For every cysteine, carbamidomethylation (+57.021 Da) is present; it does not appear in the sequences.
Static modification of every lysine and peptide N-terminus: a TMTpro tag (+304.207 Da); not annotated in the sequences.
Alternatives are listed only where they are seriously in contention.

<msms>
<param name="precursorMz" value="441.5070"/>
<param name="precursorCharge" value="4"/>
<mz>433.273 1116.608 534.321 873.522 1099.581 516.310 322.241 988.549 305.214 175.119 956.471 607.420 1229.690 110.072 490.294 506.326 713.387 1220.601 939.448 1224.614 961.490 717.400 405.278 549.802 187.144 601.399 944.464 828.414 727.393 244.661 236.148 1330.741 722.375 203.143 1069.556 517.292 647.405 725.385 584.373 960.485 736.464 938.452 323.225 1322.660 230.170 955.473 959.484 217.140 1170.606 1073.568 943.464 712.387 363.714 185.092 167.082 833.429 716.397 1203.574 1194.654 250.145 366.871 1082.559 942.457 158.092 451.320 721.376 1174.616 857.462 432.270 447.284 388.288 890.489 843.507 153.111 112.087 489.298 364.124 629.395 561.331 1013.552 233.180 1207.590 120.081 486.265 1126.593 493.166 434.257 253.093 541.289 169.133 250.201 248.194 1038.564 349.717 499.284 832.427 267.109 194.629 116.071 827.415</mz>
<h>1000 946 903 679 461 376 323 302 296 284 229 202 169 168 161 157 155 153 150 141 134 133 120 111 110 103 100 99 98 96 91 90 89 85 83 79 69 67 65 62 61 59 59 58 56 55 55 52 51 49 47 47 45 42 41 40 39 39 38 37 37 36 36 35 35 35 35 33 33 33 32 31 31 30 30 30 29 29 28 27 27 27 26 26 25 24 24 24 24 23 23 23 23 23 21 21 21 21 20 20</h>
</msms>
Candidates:
1. QTIQDHEKR - confident, 99%
Modifications: only the fixed ones | Chemical formula: C63[13C]14H129N19[15N]4O23 | Calculated monoisotopic mass: 1761.9983 Da | Backbone bonds with an ion: 8 of 8 | From protein: Coronin-6-like (LOC103058355, A0A9F2RFQ7) | Species: Python bivittatus | Measured neutral mass: 1761.999 Da | Order not shown by the fragments: none
Annotation:
- 110.072: imm H
- 112.087: imm R-NH3
- 158.092: y1-NH3
- 175.119: y1
- 203.143: y2^3
- 253.093: int(DH)
- 267.109: int(HE)
- 305.214: whole tag
- 405.278: a1
- 433.273: b1
- 486.265: y5-NH3^2
- 506.326: a2
- 516.310: b2-H2O
- 517.292: b2-NH3
- 534.321: b2
- 549.802: y6-H2O^2
- 607.420: y2
- 629.395: b3-H2O
- 647.405: b3
- 736.464: y3
- 873.522: y4
- 890.489: b5
- 988.549: y5
- 1099.581: y6-NH3
- 1116.608: y6
- 1229.690: y7
- 1330.741: y8

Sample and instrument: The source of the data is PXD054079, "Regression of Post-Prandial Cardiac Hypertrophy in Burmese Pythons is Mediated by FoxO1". Material from Python bivittatus was analysed. Sample conditions: material: heart ventricle tissue; mixed: pooled feeding timepoints (TMT multiplex). Digestion enzyme: trypsin. Instrument of acquisition: Q Exactive HF-X. Fragment peaks have been charge-reduced to 1+ wherever their charge could be determined.